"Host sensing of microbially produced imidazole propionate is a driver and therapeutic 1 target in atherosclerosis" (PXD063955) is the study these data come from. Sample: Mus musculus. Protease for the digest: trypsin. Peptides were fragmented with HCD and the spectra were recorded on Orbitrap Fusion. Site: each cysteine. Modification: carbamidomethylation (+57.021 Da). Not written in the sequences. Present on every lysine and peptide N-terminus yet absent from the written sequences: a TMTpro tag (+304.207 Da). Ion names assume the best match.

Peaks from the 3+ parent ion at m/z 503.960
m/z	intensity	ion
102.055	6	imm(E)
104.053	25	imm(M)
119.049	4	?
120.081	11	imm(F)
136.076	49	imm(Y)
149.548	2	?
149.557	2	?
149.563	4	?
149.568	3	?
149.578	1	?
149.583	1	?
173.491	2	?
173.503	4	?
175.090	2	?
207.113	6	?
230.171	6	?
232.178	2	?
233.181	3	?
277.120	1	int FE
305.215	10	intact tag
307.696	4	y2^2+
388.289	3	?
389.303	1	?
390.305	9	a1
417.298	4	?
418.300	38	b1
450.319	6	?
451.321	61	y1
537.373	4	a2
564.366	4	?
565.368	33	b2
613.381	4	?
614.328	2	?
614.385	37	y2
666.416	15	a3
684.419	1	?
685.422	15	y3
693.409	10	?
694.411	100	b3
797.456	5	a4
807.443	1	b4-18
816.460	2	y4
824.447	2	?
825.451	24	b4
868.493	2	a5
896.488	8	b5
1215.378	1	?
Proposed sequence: LFEMAYK - 0.99
Mods: only the fixed ones | Formula: C59[13C]14H114N10[15N]4O17S | Theoretical neutral mass: 1508.8558 Da | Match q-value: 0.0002 | Taxon: Mus musculus | Residues the ladder does not order: none